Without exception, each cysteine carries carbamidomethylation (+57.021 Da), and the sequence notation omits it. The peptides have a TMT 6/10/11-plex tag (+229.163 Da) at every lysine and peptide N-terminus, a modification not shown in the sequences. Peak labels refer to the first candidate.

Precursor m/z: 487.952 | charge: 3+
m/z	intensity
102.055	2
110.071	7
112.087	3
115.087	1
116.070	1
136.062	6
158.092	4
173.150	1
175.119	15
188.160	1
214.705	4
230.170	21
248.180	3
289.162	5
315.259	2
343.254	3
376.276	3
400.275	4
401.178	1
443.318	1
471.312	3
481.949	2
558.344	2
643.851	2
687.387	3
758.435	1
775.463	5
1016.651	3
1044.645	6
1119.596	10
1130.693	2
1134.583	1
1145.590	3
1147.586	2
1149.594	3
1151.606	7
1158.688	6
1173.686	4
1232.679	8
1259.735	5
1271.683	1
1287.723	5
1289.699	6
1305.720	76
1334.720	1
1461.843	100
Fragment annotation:
y1	175.119
y4	775.463
y8	1119.596
b1	343.254
b2	400.275
b3	471.312
b4	558.344
b5	687.387
b6	1044.645
b7	1158.688
b8	1287.723
y1-NH3	158.092
y3-NH3	401.178
y4-NH3	758.435
a1	315.259
a3	443.318
a6	1016.651
a7	1130.693
a8	1259.735
precursor-H2O+++	481.949
precursor	1461.843
imm. E	102.055
imm. R-NH3	112.087
whole tag	230.170
Top candidate: LGASEKNER
Confidence: very high, 99%
PTMs: only the fixed ones
Elemental formula: C56[13C]8H110N16[15N]2O20
Matched intensity: 59%
Bonds covered: 8 of 8
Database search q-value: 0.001
Protein match: DnaJ homolog subfamily C member 1 (DNAJC1, Q96KC8)
Position in protein: 204-212
Stretches of unproven order: none

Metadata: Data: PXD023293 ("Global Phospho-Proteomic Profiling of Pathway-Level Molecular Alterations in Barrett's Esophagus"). Sample: Homo sapiens. Sample details: material: esophageal biopsy; multiplexed: Barrett's esophagus, paired adjacent normal and non-Barrett's control biopsies. enzyme=trypsin. The mass spectrometer was Q Exactive HF-X. Peaks come from MaxQuant's processed lists, in which most multiply charged fragments are given as 1+.